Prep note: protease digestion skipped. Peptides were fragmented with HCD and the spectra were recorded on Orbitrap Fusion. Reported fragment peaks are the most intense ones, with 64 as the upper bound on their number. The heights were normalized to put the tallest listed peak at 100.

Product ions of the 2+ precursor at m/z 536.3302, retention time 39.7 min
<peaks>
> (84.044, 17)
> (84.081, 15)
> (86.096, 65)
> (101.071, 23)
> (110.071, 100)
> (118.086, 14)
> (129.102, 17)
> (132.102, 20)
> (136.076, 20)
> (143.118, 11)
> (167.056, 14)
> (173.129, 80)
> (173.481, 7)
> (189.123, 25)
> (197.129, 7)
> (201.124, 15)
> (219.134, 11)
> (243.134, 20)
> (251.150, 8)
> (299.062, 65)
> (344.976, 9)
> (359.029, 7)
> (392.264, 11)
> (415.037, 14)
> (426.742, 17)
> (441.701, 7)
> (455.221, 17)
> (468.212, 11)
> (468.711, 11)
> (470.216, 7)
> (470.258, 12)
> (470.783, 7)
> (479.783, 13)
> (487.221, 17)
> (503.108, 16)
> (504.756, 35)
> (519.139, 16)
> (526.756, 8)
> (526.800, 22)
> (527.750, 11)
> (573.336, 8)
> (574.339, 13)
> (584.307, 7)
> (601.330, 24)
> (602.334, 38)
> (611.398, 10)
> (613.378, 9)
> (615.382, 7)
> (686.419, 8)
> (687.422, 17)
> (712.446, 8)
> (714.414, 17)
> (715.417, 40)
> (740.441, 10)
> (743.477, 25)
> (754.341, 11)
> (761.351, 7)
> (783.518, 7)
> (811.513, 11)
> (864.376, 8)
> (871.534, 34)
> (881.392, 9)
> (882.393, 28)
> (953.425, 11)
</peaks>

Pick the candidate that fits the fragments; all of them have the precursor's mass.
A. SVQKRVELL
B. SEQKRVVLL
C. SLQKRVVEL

Option C.

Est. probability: 99%
What each peak is: imm. E-H2O 84.044; imm. K-NH3 84.081; imm. L/I 86.096; imm. Q 101.071; y(1)+ 132.102; a(2)+ 173.129; b(2)+ 201.124; y(2)-H2O+ 243.134; b(8)++ 470.783; b(5)+ 613.378; y(5)+ 615.382; b(6)+ 712.446; y(6)+ 743.477; a(7)+ 783.518; b(7)+ 811.513; y(7)+ 871.534